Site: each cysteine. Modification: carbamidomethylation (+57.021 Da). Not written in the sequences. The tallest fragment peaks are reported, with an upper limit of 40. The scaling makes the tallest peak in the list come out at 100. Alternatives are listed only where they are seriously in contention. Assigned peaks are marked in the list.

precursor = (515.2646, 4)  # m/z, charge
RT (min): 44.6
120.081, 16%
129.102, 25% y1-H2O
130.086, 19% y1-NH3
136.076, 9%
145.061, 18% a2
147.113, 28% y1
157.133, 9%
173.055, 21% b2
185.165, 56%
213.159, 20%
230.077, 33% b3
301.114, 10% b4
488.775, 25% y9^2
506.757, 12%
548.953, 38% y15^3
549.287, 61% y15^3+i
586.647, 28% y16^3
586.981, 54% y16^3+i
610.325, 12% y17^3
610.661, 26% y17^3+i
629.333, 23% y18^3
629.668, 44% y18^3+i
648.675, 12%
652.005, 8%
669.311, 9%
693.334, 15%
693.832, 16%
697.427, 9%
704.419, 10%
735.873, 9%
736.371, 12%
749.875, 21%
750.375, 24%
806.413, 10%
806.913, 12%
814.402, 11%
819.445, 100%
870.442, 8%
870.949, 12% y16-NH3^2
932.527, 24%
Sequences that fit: {"DGGALGRGPWDSSDRSALLK": "90%"}
Chemical formula: C87H140N28O30
Calculated mass: 2057.0290 Da
Error: +0.1 ppm
Bond coverage: 6 of 19
Measured neutral mass: 2057.029 Da
Order taken from the database: D1-G2, G6-D11, S12-L19

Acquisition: Sample organism: Homo sapiens. Peptides were generated by digestion with trypsin. Fragmentation used: HCD.